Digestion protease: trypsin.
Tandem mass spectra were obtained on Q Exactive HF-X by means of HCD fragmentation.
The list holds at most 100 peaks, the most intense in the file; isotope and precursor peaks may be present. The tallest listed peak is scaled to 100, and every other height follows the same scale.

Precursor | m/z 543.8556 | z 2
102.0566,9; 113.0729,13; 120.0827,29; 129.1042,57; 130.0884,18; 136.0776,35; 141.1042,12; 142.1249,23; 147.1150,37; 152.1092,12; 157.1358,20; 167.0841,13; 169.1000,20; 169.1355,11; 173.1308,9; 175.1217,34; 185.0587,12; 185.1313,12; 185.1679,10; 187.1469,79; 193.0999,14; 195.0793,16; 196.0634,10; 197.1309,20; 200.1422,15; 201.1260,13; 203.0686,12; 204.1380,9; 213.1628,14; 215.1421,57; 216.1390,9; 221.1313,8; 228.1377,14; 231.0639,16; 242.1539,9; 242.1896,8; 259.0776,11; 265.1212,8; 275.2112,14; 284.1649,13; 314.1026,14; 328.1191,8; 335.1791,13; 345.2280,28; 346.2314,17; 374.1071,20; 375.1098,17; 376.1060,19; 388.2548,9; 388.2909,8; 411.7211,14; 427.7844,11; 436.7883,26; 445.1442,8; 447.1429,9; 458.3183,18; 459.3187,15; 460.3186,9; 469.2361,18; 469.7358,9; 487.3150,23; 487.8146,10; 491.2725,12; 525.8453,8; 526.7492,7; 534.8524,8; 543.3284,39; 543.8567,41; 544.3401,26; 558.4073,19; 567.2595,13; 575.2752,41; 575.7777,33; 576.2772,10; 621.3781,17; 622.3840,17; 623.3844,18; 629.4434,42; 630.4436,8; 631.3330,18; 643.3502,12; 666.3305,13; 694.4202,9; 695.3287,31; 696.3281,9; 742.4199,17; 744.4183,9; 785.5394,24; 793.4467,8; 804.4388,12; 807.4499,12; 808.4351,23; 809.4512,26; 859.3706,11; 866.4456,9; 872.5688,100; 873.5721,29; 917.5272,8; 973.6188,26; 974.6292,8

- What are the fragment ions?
  y1 (147.1150); y2 (275.2112); y5 (558.4073); y6 (629.4434); y8 (785.5394); y9 (872.5688); y9^2 (436.7883); y10 (973.6188); y10^2 (487.3150); b2 (215.1421); y1-18 (129.1042); y1-17 (130.0884); y9-18^2 (427.7844); b2-18 (197.1309); b3-18 (284.1649); a2 (187.1469); p-18^2 (534.8524); p^2 (543.8567); GVA internal (228.1377); AGL internal (242.1539); y10^2 13C (487.8146); y6 13C (630.4436); y9 13C (873.5721); y10 13C (974.6292)

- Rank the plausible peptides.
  {"LTSGVAGLLKK": "near certain"}
Probable co-eluting peptide: EM[Oxidation]DAYIGLR/2 at m/z 542.27, with y1 (175.1217); y3 (345.2280); y4 (458.3183); y5 (621.3781); y7 (807.4499)